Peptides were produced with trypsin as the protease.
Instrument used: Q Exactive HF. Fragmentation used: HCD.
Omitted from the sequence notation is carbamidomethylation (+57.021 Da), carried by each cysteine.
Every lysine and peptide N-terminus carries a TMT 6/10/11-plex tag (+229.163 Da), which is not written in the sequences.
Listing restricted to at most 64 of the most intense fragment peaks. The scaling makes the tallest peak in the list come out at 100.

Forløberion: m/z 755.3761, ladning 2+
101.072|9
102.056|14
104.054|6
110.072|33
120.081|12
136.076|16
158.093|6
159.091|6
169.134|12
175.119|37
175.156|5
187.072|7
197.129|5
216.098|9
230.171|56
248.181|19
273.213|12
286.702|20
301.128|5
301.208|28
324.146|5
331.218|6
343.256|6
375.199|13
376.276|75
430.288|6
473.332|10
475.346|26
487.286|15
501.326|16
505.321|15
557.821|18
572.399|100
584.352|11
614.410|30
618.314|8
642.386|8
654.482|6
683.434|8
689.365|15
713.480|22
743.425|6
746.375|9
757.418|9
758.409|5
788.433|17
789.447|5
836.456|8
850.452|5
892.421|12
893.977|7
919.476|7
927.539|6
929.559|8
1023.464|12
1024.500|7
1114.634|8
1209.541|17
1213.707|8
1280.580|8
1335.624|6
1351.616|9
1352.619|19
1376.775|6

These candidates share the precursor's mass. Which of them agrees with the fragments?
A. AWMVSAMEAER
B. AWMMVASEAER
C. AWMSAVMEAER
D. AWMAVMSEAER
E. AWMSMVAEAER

Candidate D.

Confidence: 0.99
Annotation: [(102.056, "imm. E"), (104.054, "imm. M"), (158.093, "y1-17"), (159.091, "imm. W"), (175.119, "y1"), (230.171, "whole tag"), (273.213, "a1"), (301.208, "b1"), (375.199, "y3"), (487.286, "b2"), (689.365, "b4"), (746.375, "prec-18^2"), (788.433, "b5"), (892.421, "y8"), (919.476, "b6"), (1023.464, "y9"), (1209.541, "y10"), (1335.624, "b10")]